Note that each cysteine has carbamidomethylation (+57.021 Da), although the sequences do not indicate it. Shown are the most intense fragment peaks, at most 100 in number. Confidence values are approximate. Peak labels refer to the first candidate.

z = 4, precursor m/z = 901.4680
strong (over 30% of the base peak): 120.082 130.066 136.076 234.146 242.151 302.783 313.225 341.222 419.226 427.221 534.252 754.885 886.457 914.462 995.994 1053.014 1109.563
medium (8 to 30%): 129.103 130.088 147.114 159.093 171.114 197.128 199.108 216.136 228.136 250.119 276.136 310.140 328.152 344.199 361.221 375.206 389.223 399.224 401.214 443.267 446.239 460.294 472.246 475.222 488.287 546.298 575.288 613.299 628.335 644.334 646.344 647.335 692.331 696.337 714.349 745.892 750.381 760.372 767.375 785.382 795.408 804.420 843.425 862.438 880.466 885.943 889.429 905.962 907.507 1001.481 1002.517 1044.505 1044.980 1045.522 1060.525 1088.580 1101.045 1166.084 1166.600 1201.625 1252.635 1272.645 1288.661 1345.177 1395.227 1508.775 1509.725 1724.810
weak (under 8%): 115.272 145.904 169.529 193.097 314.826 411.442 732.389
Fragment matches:
- y1, 147.114
- y2, 234.146
- y4, 419.226
- y5, 534.252
- y6, 647.335
- y11²⁺, 646.344
- y13, 1508.775
- y13²⁺, 754.885
- y14²⁺, 804.420
- y15²⁺, 885.943
- y16²⁺, 914.462
- y17²⁺, 995.994
- y18²⁺, 1053.014
- y19²⁺, 1109.563
- y20²⁺, 1166.084
- y23²⁺, 1345.177
- b3, 242.151
- b4, 341.222
- b5, 488.287
- b11, 1201.625
- b12, 1272.645
- y1-H2O, 129.103
- y1-NH3, 130.088
- y2-H2O, 216.136
- y3-H2O, 344.199
- y4-H2O, 401.214
- y14-H2O²⁺, 795.408
- y18-NH3²⁺, 1044.505
- y19-NH3²⁺, 1101.045
- a4, 313.225
- a5, 460.294
- int. GL, 171.114
- int. PT, 199.108
- int. LN, 228.136
- int. PTE-H2O, 310.140
- int. PTE, 328.152
- int. PTEV, 427.221
- int. FPTE, 475.222
- int. PTEVW, 613.299
- int. PTEVWT, 714.349
- imm(F), 120.082
- imm(Y), 136.076
- imm(W), 159.093
Possible peptides:
- AGLVFPTEVWTALLNYGYVGCIRDLFIDGQSK, probability 0.99
Mods: only the fixed ones
Formula: C167H252N40O47S
Calculated mass: 3601.8279 Da
Precursor mass error: +4.2 ppm
Explained intensity: 64%
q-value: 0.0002
Precursor neutral mass: 3601.843 Da
Stretches of unproven order: A1-L3, P6-V9, W10-T11, G20-C21, I22-F26, G29-Q30

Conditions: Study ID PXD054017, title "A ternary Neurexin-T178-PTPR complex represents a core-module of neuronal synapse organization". Organisms in this study: Mus musculus and Rattus norvegicus. The digesting enzyme was trypsin. Fragmentation used: HCD.